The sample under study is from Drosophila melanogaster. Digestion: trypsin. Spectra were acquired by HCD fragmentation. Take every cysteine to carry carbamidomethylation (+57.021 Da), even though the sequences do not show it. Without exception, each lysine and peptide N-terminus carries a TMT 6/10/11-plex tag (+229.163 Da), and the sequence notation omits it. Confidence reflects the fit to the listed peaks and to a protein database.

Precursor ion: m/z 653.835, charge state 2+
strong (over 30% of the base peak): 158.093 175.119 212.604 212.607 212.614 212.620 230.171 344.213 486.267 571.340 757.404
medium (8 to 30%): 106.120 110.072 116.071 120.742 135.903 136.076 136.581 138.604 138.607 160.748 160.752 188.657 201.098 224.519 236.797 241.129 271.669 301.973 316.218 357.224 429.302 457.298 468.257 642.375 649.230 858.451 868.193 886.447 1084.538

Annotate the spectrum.
y(1)-NH3 158.093
y(1) 175.119
tag ion 230.171
a(1) 316.218
b(1) 344.213
y(3)-CH4SO 357.224
a(2) 429.302
b(2) 457.298
y(4)-CH4SO 486.267
b(3) 571.340
b(4) 642.375
b(5) 757.404
a(6) 858.451
b(6) 886.447

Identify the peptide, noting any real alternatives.
NLNADEVM(+15.99)R
Est. probability: 99%

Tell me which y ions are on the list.
y1.

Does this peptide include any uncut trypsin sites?
Missed sites: 0.

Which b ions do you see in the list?
b1, b2, b3, b4, b5 and b6.